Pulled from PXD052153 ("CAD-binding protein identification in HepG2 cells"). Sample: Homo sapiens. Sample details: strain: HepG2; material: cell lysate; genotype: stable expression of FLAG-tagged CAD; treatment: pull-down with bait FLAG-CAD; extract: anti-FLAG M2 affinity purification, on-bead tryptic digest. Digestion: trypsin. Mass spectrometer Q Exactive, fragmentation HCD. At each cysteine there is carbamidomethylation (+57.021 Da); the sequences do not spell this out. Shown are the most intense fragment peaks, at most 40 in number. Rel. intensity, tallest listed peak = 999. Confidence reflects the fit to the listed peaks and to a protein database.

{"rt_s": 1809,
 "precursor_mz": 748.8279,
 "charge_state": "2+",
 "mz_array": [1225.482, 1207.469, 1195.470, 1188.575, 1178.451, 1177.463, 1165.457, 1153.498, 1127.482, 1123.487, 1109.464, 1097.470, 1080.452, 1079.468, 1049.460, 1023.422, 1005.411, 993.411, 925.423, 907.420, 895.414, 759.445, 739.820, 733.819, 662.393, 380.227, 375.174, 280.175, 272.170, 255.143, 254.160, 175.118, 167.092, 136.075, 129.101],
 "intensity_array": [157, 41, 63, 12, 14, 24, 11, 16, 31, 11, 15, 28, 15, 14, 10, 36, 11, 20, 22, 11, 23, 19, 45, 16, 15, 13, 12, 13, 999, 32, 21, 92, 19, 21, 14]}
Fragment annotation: no assignments
First choice: no reliable match
Neutral mass: 1495.641 Da